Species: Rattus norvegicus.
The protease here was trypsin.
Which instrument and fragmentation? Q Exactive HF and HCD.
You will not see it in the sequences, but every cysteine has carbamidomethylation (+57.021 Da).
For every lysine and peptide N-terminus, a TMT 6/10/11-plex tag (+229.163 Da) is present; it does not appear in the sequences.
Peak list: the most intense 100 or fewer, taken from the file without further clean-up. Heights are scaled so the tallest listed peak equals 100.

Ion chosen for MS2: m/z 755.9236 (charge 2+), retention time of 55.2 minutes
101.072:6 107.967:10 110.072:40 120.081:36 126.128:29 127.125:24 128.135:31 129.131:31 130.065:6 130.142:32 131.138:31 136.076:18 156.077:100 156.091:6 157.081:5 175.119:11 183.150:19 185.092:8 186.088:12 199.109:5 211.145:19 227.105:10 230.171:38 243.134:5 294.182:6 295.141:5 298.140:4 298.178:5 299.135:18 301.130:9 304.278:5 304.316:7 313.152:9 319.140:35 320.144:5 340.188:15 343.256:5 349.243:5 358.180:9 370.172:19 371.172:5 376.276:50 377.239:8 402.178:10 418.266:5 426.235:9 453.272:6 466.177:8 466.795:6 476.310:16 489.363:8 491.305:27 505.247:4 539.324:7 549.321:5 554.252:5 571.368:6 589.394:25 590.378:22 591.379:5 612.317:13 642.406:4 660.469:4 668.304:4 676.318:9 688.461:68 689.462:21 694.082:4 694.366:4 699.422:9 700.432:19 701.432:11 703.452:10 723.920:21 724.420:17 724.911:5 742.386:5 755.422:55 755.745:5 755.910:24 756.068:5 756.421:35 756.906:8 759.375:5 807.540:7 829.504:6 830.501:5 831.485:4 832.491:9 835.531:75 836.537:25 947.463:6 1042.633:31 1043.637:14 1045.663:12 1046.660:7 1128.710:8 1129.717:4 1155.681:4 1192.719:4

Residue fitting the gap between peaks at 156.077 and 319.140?
Here the gap is 163.063, a match for tyrosine (Y) with its residue mass of 163.063.

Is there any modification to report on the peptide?
Yep: oxidation on M8.

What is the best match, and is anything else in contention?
{"FVLVFPLM[+15.9949]YH": "99%"}

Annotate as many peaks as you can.
110.07 Imm-H, 120.08 Imm-F, 126.13 tag reporter, 127.13 tag reporter, 128.14 tag reporter, 129.13 tag reporter, 130.14 tag reporter, 131.14 tag reporter, 136.08 Imm-Y, 156.08 y_1, 157.08 y_1 isotope, 230.17 whole tag, 301.13 y_2-H2O, 319.14 y_2, 320.14 y_2 isotope, 349.24 a_1, 358.18 internal PLM[+15.9949], 377.24 b_1, 402.18 y_3-CH4SO, 466.18 y_3, 476.31 b_2, 505.25 internal FPLM[+15.9949], 589.39 b_3, 612.32 y_5-CH4SO, 660.47 a_4, 676.32 y_5, 688.46 b_4, 689.46 b_4 isotope, 723.92 precursor-CH4SO++, 724.42 precursor-CH4SO++ isotope, 807.54 a_5, 835.53 b_5, 836.54 b_5 isotope, 1045.66 b_7, 1046.66 b_7 isotope, 1128.71 b_8-CH4SO, 1129.72 b_8-CH4SO isotope, 1192.72 b_8